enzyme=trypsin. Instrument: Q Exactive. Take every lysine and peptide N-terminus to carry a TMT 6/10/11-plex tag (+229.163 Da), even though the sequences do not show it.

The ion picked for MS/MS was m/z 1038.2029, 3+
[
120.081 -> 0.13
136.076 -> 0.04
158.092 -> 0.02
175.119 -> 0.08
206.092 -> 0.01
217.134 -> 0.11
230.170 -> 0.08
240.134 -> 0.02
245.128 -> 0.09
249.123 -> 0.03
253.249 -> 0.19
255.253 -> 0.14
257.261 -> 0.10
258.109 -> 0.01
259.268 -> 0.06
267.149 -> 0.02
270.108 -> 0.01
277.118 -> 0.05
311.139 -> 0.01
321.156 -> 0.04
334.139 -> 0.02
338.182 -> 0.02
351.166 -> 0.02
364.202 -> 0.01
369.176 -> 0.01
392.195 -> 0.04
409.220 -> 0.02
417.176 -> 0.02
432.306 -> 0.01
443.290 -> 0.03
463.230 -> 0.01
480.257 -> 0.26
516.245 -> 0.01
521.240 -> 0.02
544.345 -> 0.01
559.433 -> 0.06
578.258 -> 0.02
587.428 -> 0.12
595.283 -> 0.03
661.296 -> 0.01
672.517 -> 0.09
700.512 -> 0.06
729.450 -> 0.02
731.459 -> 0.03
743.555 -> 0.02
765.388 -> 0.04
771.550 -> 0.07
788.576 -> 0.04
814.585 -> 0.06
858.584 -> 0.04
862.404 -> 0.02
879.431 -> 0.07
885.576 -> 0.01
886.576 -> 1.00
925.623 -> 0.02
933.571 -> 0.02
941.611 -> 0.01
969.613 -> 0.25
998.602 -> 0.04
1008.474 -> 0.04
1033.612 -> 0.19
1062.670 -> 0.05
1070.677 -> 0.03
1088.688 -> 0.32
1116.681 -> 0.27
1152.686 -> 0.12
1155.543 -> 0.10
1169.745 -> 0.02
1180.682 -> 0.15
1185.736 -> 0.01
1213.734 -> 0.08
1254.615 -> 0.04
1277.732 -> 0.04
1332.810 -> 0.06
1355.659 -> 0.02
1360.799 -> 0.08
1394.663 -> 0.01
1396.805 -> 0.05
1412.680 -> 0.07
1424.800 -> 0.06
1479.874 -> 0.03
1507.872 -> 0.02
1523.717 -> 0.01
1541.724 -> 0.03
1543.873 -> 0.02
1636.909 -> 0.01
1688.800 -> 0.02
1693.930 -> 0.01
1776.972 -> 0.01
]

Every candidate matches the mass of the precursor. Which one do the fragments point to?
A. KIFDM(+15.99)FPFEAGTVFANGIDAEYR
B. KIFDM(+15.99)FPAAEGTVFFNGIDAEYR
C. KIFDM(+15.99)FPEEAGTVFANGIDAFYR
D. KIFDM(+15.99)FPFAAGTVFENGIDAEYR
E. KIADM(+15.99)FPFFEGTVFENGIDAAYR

Choose E, KIADM(+15.99)FPFFEGTVFENGIDAAYR. Series b and y, matched ions: 9 for A, 6 for B, 4 for C, 5 for D and 22 for E.

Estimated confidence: 99%
Labelled peaks:
* 886.58 = b4
* 1116.68 = b6-CH4SO
* 480.26 = y4
* 969.61 = b5-CH4SO
* 1033.61 = b5
* 1180.68 = b6
* 120.08 = imm(F)
* 1152.69 = a6
* 587.43 = b1
* 217.13 = int. FP-CO
* 1155.54 = y10
* 245.13 = int. FP
* 672.52 = a2
* 1360.80 = b8-CH4SO
* 1213.73 = b7-CH4SO
* 230.17 = cleaved tag
* 175.12 = y1
* 879.43 = y8
* 771.55 = b3
* 1412.68 = y13
* 700.51 = b2
* 559.43 = a1
* 1424.80 = b8
* 1396.81 = a8
* 277.12 = int. FE
* 321.16 = y2-NH3
* 858.58 = a4
* 1008.47 = y9
* 392.20 = y3-NH3
* 1254.62 = y11
* 1277.73 = b7
* 765.39 = y7
* 136.08 = imm(Y)
* 595.28 = y5
* 1541.72 = y14
* 249.12 = int. FE-CO
* 743.56 = a3
* 1355.66 = y12
* 409.22 = y3
* 862.40 = y8-NH3
* 158.09 = y1-NH3
* 1688.80 = y15
* 338.18 = y2
* 1507.87 = b9-CH4SO
* 521.24 = int. PFFE
* 578.26 = y5-NH3
* 334.14 = int. FEG
* 1523.72 = y14-H2O
* 1636.91 = b10-CH4SO
* 258.11 = int. DAA
* 1693.93 = b11-CH4SO
* 463.23 = y4-NH3
* 1394.66 = y13-H2O